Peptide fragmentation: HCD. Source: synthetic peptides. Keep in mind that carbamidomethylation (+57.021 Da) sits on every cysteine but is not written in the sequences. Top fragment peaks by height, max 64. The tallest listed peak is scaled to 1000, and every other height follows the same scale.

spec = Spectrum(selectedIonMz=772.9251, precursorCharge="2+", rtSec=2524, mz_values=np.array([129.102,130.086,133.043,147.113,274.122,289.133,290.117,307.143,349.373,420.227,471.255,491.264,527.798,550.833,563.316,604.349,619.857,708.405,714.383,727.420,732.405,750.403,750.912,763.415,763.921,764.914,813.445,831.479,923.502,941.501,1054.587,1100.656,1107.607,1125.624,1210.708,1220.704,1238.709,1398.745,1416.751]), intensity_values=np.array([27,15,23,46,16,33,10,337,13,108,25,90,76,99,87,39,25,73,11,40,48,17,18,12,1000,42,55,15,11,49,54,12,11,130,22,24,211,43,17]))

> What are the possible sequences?
ETVDRLVQLAICK (0.99)

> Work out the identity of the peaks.
147.11: y1 +K, 307.14: y2 +C, 420.23: y3 +I, 491.26: y4 +A, 604.35: y5 +L, 732.41: y6 +Q, 831.48: y7 +V, 1100.66: y9 +RL, 550.83: y9^2+, 708.41: y12^2+ +TVD, 714.38: b6, 813.45: b7 +V, 941.50: b8 +Q, 471.26: b8^2+, 1054.59: b9 +L, 527.80: b9^2+, 1125.62: b10 +A, 563.32: b10^2+, 1238.71: b11 +I, 619.86: b11^2+, 1398.75: b12 +C, 129.10: y1-H2O, 130.09: y1-NH3, 289.13: y2-H2O, 290.12: y2-NH3, 923.50: b8-H2O, 1107.61: b10-H2O, 1220.70: b11-H2O, 1210.71: a11, 763.92: prec-H2O^2+, 274.12: int(IC), 133.04: immonium C(cam)